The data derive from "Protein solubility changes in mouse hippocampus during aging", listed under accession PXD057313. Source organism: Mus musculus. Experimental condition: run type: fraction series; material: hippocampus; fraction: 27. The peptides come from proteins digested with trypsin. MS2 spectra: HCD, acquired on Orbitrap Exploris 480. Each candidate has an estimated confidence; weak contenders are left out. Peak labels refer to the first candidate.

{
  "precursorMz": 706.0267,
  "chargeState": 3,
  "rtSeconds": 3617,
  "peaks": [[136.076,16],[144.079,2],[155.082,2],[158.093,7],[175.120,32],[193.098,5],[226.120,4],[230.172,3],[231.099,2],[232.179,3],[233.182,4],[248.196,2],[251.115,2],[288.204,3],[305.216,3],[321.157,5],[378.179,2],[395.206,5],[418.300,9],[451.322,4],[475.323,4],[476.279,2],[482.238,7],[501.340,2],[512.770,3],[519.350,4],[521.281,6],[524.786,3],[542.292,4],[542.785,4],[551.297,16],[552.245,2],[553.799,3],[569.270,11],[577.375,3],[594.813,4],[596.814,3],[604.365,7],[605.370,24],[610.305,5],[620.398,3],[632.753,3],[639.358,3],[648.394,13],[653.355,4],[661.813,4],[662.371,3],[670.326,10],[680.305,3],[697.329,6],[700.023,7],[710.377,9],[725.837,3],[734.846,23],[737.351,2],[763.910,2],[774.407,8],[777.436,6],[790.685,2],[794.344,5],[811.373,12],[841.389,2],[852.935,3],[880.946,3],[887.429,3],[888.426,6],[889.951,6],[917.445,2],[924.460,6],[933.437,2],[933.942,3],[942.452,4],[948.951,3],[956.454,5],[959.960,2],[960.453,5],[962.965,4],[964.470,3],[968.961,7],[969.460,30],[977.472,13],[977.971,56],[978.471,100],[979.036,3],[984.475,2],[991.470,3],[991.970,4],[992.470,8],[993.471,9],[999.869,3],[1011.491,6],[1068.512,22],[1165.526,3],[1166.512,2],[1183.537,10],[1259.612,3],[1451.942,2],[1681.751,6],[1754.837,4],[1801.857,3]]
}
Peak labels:
imm(Y) 136.076
y1-NH3 158.093
y1 175.120
internal TE 231.099
intact tag 305.216
y2-NH3 321.157
y3-NH3 378.179
y3 395.206
b1 418.300
y4 482.238
b2-H2O 501.340
b2 519.350
b6++ 524.786
y5-NH3 552.245
y5 569.270
b8++ 596.814
a3 620.398
b3 648.394
b9++ 653.355
y12-NH3++ 661.813
y12++ 670.326
y6-NH3 680.305
y6 697.329
prec-H2O+++ 700.023
b10++ 710.377
y13-H2O++ 725.837
y13++ 734.846
b11++ 774.407
b4 777.436
y7-NH3 794.344
y7 811.373
b14-H2O++ 880.946
b14++ 889.951
y8 924.460
b15-NH3++ 962.965
y9-H2O 993.471
y9 1011.491
y10 1068.512
y11-H2O 1165.526
y11-NH3 1166.512
y11 1183.537
y15-NH3 1681.751
Peptide call: (+304.21)-LTEERDGSLNQSSGYR - firm
Mods: a TMTpro tag on the N-terminus
Elemental formula: C81[13C]7H143N25[15N]2O33
Calculated mass: 2115.0517 Da
Mass error: +3.1 ppm
From protein: Tyrosine-protein kinase Fyn (Fyn, P39688)
Position in protein: 14-29
Species: Mus musculus
Stretches of unproven order: none